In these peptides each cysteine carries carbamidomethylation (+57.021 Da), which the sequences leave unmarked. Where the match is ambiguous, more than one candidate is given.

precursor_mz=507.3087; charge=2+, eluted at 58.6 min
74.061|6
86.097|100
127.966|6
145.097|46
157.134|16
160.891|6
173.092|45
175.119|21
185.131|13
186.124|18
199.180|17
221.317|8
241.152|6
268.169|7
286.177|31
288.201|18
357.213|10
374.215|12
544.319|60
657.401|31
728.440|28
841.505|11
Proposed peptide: TALALGLAQR
Confidence: high, 99%
Next best: none
Modified residues: none
Formula: C44H80N14O13
Calculated monoisotopic mass: 1012.6029 Da
Error: -0.1 ppm
Intensity explained: 77%
Bond coverage: 6 of 9
Residues the ladder does not order: T1-A2, G6-L7, A8-Q9
Peaks accounted for:
* 74.061 = a1
* 86.097 = imm. L/I
* 145.097 = a2
* 173.092 = b2
* 175.119 = y1
* 268.169 = b3-H2O
* 286.177 = b3
* 357.213 = b4
* 374.215 = y3
* 544.319 = y5
* 657.401 = y6
* 728.440 = y7

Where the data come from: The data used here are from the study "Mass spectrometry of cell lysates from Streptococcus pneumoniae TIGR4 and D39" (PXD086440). Species in the dataset: Streptococcus pneumoniae TIGR4 and Streptococcus pneumoniae D39. The sample: strain: D39; genotype: wild type; material: cell lysate; extract: size-exclusion fractions 4-5, >10 kDa, SDS-PAGE band. Protease: trypsin. Run on Q Exactive HF.